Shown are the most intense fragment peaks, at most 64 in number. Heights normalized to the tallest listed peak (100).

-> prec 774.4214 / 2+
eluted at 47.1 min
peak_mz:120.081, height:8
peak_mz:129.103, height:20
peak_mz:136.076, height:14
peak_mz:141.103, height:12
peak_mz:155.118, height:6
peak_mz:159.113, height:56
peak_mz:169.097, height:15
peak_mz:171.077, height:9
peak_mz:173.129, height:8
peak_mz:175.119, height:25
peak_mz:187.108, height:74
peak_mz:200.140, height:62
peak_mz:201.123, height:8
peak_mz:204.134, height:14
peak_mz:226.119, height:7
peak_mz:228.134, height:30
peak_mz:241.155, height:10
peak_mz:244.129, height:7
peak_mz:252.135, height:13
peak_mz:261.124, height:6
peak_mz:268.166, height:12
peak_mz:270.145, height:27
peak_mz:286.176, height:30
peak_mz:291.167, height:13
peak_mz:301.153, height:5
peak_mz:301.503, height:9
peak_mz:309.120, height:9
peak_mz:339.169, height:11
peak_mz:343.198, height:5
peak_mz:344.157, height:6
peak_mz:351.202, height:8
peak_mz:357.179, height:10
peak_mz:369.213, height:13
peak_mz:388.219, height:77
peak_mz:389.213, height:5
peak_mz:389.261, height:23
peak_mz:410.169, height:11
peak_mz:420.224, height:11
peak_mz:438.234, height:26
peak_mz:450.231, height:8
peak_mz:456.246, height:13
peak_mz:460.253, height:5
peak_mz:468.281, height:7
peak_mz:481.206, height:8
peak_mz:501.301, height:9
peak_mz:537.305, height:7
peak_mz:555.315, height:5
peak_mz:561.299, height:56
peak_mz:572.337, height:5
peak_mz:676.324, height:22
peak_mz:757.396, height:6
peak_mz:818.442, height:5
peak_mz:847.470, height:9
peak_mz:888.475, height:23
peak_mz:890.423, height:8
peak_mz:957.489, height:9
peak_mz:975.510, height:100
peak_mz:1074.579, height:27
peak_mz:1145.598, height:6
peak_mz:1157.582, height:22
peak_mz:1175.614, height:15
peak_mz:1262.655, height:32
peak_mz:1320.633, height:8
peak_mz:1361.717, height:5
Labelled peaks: 175.12 -> y1; 561.30 -> y5; 676.32 -> y6; 888.48 -> y8; 975.51 -> y9; 1074.58 -> y10; 1175.61 -> y11; 1262.66 -> y12; 1361.72 -> y13; 187.11 -> b2; 286.18 -> b3; 169.10 -> b2-18; 268.17 -> b3-18; 456.25 -> b5-18; 555.32 -> b6-18; 159.11 -> a2; 173.13 -> TV-28 internal; 201.12 -> TV internal
ID: SVVSTVSIVDGDTIR
Posterior probability: 99%
Competing matches: none close
Bond coverage: 9 of 14
Stretches of unproven order: S1-V2, I8-V9, G11-I14

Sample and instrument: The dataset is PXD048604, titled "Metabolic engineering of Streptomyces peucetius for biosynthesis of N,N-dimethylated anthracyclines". Sample organism: Streptomyces peucetius subsp. caesius. The industrial Streptomyces peucetius strain G001 was engineered with aclarubicin and rhodomycin pathway genes and a dnrS deletion to produce N,N-dimethylated anthracyclines. Label-free quantitative proteomics of the engineered strain MAG304, grown in E1 medium and harvested after 2, 3 or 4 days, was used to check whether the P450 DoxA is abundant enough. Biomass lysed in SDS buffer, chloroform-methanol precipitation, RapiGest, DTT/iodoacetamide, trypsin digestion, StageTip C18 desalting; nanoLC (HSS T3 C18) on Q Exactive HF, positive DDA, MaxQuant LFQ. The digesting enzyme was trypsin. Data were collected with HCD fragmentation on Q Exactive HF.